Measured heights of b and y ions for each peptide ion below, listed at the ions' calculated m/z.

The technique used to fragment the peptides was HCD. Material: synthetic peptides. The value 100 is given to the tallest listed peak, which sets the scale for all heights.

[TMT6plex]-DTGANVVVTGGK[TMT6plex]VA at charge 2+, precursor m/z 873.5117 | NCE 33
345.197;74% [b1] 446.245;31% [b2] 503.266;32% [b3] 546.381;12% [y3] 574.303;40% [b4] 603.403;21% [y4]
688.346;100% [b5] 761.472;80% [y6] 779.454;72% [b12++] 787.415;90% [b6] 828.988;39% [b13++] 860.540;64% [y7]
886.483;75% [b7] 959.609;42% [y8] 985.552;36% [b8] 1058.677;11% [y9] 1086.599;11% [b9] 1143.621;4% [b10]
1172.720;13% [y10] 1200.642;5% [b11] 1243.757;4% [y11] 1300.779;7% [y12] 1401.826;11% [y13]

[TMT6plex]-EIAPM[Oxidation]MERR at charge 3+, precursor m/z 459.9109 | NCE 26
166.114;100% [y2++] 175.119;17% [y1] 230.635;2% [y3++] 296.155;3% [y4++] 331.220;5% [y2] 359.213;9% [b1]
418.199;6% [y6++] 453.718;2% [y7++] 472.297;22% [b2] 510.260;6% [y8++] 543.334;63% [b3] 591.303;3% [y4]
602.307;15% [b8++] 738.339;2% [y5] 787.422;2% [b5] 918.463;1% [b6] 1047.505;20% [b7]

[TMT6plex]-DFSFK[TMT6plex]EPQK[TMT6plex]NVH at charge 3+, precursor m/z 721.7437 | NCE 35
156.077;100% [y1] 255.145;5% [y2] 345.197;35% [b1] 369.188;3% [y3] 476.282;5% [y6++] 492.266;8% [b2]
542.316;10% [b5++] 579.298;7% [b3] 606.837;22% [b6++] 655.363;5% [b7++] 719.393;7% [b8++] 726.366;3% [b4]
836.483;4% [y10++] 898.021;3% [b9++] 910.017;6% [y11++] 951.557;16% [y6] 955.043;6% [b10++] 1080.600;2% [y7]
1083.624;2% [b5] 1212.667;7% [b6]

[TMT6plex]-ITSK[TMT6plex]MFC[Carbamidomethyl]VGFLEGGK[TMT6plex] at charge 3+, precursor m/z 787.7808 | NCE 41
343.254;53% [b1] 376.276;65% [y1] 433.297;23% [y2] 444.302;25% [b2] 444.800;26% [b4++] 490.319;100% [y3]
510.320;34% [b5++] 531.334;14% [b3] 583.854;43% [b6++] 619.361;74% [y4] 663.869;80% [b7++] 713.404;30% [b8++]
732.445;66% [y5] 741.914;72% [b9++] 815.448;21% [b10++] 871.991;6% [b11++] 879.514;19% [y6] 888.592;9% [b4]
936.535;61% [y7] 1010.044;11% [y14++] 1019.632;10% [b5] 1035.604;18% [y8] 1166.701;9% [b6] 1195.634;11% [y9]
1326.731;7% [b7] 1342.703;9% [y10] 1473.743;9% [y11] 1482.821;4% [b9]

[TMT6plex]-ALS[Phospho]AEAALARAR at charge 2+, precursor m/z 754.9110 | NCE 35
175.119;100% [y1] 246.156;11% [y2] 301.207;89% [b1] 414.291;49% [b2] 657.415;7% [y6] 728.453;17% [y7]
857.495;5% [y8] 928.532;10% [y9] 1107.565;28% [b9] 1208.615;7% [y11]

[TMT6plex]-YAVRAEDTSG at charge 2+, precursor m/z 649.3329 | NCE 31
163.071;4% [y2] 264.119;1% [y3] 393.234;5% [b1] 460.264;10% [b6++] 464.271;3% [b2] 517.777;100% [b7++]
563.339;5% [b3] 568.301;9% [b8++] 611.817;9% [b9++] 834.395;3% [y8] 905.432;6% [y9] 1034.547;2% [b7]

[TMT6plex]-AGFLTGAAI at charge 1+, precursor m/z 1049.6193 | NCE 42
132.102;2% [y1] 203.139;3% [y2] 301.207;46% [b1] 358.229;100% [b2] 505.297;91% [b3] 618.381;22% [b4]
719.429;11% [b5] 776.450;12% [b6] 847.488;3% [b7]

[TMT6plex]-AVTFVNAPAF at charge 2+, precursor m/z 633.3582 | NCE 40
166.086;16% [y1] 237.123;20% [y2] 301.207;26% [b1] 334.176;33% [y3] 400.276;31% [b2] 501.323;54% [b3]
648.392;100% [b4] 747.460;48% [b5] 861.503;43% [b6] 932.540;11% [b7]

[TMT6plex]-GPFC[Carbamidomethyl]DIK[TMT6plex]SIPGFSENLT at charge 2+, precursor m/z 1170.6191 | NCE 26
287.192;6% [b1] 531.313;4% [b3] 682.376;5% [b8++] 738.918;42% [b9++] 806.370;33% [b5] 815.955;5% [b11++]
864.410;100% [y8] 889.489;21% [b12++] 919.455;6% [b6] 933.005;8% [b13++] 977.494;11% [y9] 997.526;16% [b14++]
1054.548;30% [b15++] 1111.090;60% [b16++] 1276.712;6% [b7] 1363.744;6% [b8] 1476.828;27% [b9]